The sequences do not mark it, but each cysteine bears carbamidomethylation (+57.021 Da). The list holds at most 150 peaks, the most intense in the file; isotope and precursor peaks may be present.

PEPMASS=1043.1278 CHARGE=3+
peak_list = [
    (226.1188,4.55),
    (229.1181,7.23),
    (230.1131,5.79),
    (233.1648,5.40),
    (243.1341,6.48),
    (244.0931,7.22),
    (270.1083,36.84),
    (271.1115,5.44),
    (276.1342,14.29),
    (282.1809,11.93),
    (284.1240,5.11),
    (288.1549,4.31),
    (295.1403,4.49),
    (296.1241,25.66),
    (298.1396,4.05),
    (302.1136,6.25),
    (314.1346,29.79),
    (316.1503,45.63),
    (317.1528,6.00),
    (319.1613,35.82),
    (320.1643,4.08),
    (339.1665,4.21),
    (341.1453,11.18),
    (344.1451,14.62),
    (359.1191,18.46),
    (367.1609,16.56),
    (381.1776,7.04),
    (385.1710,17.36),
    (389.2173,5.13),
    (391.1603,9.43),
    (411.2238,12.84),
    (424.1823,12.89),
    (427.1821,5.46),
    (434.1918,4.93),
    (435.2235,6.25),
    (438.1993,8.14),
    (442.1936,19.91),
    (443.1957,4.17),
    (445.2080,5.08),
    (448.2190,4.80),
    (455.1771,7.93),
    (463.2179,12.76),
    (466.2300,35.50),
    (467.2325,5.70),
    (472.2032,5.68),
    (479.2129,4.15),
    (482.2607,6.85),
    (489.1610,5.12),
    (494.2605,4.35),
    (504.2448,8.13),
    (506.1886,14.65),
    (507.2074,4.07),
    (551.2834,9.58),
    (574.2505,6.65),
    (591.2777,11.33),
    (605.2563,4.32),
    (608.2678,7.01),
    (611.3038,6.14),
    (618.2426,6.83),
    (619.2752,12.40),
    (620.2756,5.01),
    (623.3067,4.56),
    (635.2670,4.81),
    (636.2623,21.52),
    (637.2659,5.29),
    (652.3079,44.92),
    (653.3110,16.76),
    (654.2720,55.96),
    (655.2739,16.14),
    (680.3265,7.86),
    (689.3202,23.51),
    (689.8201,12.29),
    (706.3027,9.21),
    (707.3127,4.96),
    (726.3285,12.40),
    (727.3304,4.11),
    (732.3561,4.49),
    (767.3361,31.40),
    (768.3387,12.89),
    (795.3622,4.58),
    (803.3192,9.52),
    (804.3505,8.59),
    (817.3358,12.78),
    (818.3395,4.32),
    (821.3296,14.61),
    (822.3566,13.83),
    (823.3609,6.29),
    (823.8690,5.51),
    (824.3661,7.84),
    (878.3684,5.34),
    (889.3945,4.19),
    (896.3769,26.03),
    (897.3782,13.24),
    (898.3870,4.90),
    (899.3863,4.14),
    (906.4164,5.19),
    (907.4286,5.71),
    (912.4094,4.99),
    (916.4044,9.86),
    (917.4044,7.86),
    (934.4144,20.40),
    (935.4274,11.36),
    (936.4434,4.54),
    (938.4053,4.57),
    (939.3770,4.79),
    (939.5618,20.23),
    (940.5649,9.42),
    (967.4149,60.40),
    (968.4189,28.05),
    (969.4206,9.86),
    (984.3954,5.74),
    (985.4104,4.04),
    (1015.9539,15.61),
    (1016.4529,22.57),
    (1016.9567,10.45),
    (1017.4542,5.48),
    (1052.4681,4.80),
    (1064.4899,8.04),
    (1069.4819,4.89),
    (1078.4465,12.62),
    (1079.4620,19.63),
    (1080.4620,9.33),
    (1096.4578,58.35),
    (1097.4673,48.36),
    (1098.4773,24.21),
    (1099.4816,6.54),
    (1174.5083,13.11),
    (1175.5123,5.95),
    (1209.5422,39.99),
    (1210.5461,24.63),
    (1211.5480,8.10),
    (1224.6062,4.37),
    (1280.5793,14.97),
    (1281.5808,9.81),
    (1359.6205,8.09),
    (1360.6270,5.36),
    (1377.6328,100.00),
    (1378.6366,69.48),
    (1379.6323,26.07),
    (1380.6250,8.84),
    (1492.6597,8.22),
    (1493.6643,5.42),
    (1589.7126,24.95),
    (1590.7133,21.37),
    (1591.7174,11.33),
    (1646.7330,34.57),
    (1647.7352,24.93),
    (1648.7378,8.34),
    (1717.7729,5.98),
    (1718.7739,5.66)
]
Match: SDLFQDDLYPDTAGPDPALEAEDWFDGK (prob. 0.99)
Modified residues: none; Monoisotopic mass: 3126.3618 Da; Precursor mass error: -0.1 ppm; Intensity explained: 79%; Cleavages seen: 21 of 27; Order not shown by the fragments: S1-L3, P10-T12, D26-K28
Fragment matches: 226.1188 AGP internal, 229.1181 DL internal, 230.1131 TAG internal, 243.1341 LE internal, 244.0931 QD internal, 270.1083 GPD internal, 271.1115 GPD internal M+1, 276.1342 FQ internal, 282.1809 PAL internal, 284.1240 DPA internal, 288.1549 a3, 296.1241 PDT-H2O internal, 298.1396 b3-H2O, 302.1136 DW internal, 314.1346 PDT internal, 316.1503 b3, 317.1528 b3 M+1, 319.1613 y3, 320.1643 y3 M+1, 341.1453 AGPD internal, 344.1451 DDL internal, 359.1191 QDD internal, 367.1609 GPDP internal, 381.1776 PDPA internal, 385.1710 PDTA internal, 389.2173 LFQ internal, 391.1603 FQD internal, 411.2238 PALE internal, 435.2235 a4, 442.1936 PDTAG internal, 443.1957 PDTAG internal M+1, 445.2080 b4-H2O, 448.2190 y4-H2O, 463.2179 b4, 466.2300 y4, 467.2325 y4 M+1, 472.2032 QDDL internal, 482.2607 PALEA internal, 494.2605 PDPAL internal, 504.2448 DLFQ internal, 506.1886 FQDD internal, 507.2074 DDLY internal, 574.2505 b5-NH3, 591.2777 b5, 611.3038 PALEAE internal, 623.3067 PDPALE internal, 652.3079 y5, 653.3110 y5 M+1, 689.3202 y12++, 689.8201 y12++ M+1, 706.3027 b6, 707.3127 b6 M+1, 767.3361 y6, 768.3387 y6 M+1, 795.3622 y14++, 803.3192 b7-H2O, 821.3296 b7, 878.3684 y7-H2O, 896.3769 y7, 897.3782 y7 M+1, 898.3870 y7 M+2, 899.3863 y7 M+3, 906.4164 a8, 916.4044 b8-H2O, 917.4044 b8-H2O M+1, 934.4144 b8, 967.4149 y8, 968.4189 y8 M+1, 969.4206 y8 M+2, 1015.9539 y19++, 1016.4529 y19++ M+1, 1016.9567 y19++ M+2, 1017.4542 y19++ M+3, 1078.4465 y9-H2O, 1079.4620 b9-H2O, 1080.4620 b9-H2O M+1, 1096.4578 y9, 1097.4673 y9 M+1, 1098.4773 y9 M+2, 1099.4816 y9 M+3, 1209.5422 y10, 1210.5461 y10 M+1, 1211.5480 y10 M+2, 1280.5793 y11, 1281.5808 y11 M+1, 1359.6205 y12-H2O, 1360.6270 y12-H2O M+1, 1377.6328 y12, 1378.6366 y12 M+1, 1379.6323 y12 M+2, 1380.6250 y12 M+3, 1492.6597 y13, 1493.6643 y13 M+1, 1589.7126 y14, 1590.7133 y14 M+1, 1591.7174 y14 M+2, 1646.7330 y15, 1647.7352 y15 M+1, 1648.7378 y15 M+2, 1717.7729 y16, 1718.7739 y16 M+1

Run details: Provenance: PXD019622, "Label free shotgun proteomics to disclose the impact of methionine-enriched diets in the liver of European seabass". Organism(s): Dicentrarchus labrax. Conditions of this sample: material: liver; time: 85 days of feeding. The protease here was trypsin. Recorded on Q Exactive.